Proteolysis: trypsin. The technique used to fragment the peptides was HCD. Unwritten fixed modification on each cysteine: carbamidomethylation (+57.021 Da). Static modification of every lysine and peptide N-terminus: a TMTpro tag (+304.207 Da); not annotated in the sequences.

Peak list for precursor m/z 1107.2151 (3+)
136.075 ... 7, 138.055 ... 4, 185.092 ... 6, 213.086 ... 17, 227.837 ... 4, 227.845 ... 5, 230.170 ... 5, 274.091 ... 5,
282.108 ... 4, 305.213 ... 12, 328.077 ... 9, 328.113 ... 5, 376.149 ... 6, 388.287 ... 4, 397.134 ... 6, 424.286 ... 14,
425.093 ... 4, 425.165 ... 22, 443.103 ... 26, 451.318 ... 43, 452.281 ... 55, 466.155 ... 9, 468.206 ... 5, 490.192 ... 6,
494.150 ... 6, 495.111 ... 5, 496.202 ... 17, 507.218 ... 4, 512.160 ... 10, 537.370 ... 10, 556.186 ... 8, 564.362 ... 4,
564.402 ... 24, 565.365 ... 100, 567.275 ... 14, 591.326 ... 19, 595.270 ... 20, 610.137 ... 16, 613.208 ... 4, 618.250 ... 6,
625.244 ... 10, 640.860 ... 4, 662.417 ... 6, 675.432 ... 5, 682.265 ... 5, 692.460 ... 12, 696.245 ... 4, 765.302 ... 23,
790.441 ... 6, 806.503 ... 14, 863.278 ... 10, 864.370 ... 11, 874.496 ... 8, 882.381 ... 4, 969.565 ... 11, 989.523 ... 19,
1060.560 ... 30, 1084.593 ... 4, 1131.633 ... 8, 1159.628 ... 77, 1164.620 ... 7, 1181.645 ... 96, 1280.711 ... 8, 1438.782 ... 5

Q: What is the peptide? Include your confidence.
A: FLPPDDAVPS[Phospho]DDDLGTVPDYNQLK (confidence 0.98)

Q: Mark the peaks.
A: b2 = 565.365 | y7 = 1181.645 | b8 = 1159.628 | b1 = 452.281 | y1 = 451.318 | b7 = 1060.560 | y2 = 564.402 | int(PPDD) = 425.165 | int(PPDDAV) = 595.270 | b6 = 989.523 | y7(2+) = 591.326 | int(PPDDA) = 496.202 | int(PD) = 213.086 | int(PS[Phospho]DDD) = 610.137 | a1 = 424.286 | y4 = 806.503 | intact tag = 305.213 | y3 = 692.460 | y5 = 969.565 | a2 = 537.370 | a8 = 1131.633 | y8 = 1280.711 | b5 = 874.496 | y7-NH3 = 1164.620 | immonium Y = 136.075 | int(PDYN) = 490.192 | int(PDYNQ) = 618.250 | int(PDY) = 376.149 | int(PD-CO) = 185.092 | b3 = 662.417 | y10 = 1438.782 | int(PS[Phospho]DD) = 495.111 | int(PDD) = 328.113 | y3-NH3 = 675.432 | y6 = 1084.593 | y8(2+) = 640.860